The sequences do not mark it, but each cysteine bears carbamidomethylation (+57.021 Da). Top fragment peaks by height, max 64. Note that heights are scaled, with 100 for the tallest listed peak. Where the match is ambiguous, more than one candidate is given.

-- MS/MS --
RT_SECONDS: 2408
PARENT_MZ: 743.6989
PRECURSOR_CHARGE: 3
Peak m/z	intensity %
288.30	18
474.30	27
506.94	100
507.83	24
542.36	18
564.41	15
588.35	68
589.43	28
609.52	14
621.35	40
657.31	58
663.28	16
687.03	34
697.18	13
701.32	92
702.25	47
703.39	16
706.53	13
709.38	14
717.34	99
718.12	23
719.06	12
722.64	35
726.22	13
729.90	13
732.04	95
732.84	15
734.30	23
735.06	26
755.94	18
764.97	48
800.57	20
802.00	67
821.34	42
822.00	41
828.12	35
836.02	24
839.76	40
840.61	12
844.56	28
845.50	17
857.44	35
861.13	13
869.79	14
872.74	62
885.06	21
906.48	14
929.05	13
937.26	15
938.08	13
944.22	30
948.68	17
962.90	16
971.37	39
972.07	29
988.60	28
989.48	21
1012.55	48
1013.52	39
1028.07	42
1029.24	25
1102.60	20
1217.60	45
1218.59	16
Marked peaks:
* 506.94 = y8^2
* 701.32 = y5
* 588.35 = y4
* 657.31 = b6
* 764.97 = b14^2
* 1012.55 = y8
* 702.25 = y5 13C
* 1217.60 = b11
* 1028.07 = b18^2
* 821.34 = b15^2
* 621.35 = y10^2
* 971.37 = b17^2
* 1013.52 = y8 13C
* 857.44 = b8
* 687.03 = y11^2
* 844.56 = y14^2
* 988.60 = b9
* 589.43 = y4 13C
* 474.30 = y3
* 989.48 = b9 13C
* 800.57 = y6
* 1102.60 = b10
* 288.30 = y2
* 755.94 = b14-18^2
* 542.36 = b5
* 1218.59 = b11 13C
* 564.41 = y9^2
* 609.52 = b11^2
* 706.53 = b13-18^2
ID: EILGEDSLMNDPDVLNWIR (firm, 99%)
Modifications: none | Chemical formula: C97H153N25O33S | Calculated monoisotopic mass: 2228.0783 Da | Intensity explained: 53% | Bonds covered: 12 of 18 | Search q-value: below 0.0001 | Precursor neutral mass: 2228.075 Da

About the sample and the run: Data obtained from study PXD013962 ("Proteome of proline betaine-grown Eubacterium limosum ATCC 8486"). The biological material was derived from Eubacterium limosum. Sample conditions: strain: ATCC 8486; material: cells; medium: defined medium with 50 mM proline betaine; treatment: growth substrate proline betaine. Digestion: trypsin. Instrument = Orbitrap Fusion. The fragment scans are low resolution (about ±0.5 m/z).